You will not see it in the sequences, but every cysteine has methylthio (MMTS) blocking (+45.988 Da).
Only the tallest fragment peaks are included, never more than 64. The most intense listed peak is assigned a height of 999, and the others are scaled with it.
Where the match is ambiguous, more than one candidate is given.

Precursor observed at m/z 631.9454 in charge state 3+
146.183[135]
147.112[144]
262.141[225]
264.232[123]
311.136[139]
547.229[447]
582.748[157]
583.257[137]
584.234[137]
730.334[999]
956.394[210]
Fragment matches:
m/z 147.11: y1 +K
m/z 262.14: y2 +D
m/z 730.33: y7
m/z 311.14: b3 +[-17.0265]-QAQ
m/z 956.39: b8
m/z 547.23: b9^2 +H
m/z 582.75: b10^2 +A
Proposed sequence: [-17.0265]-QAQQHHQDHAPGNAEDK
Match confidence: 90%
Lower-ranked matches: none in contention
Formula: C77H112N28O29
Monoisotopic mass: 1892.8150 Da
Precursor mass error: -0.3 ppm
Explained intensity: 81%
Bond coverage: 6 of 16
Protein: Transcription elongation factor S-II (DST1, P07273)
Organism: Saccharomyces cerevisiae
Neutral mass: 1892.814 Da
Residues the ladder does not order: Q1-Q3, Q4-D8, P11-E15

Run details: The sample was taken from Saccharomyces cerevisiae. Sample details: material: whole cell lysate, affinity pulldown eluate; medium: YPD; time: mid-exponential phase. The protease here was trypsin. Acquisition was done on Q Exactive.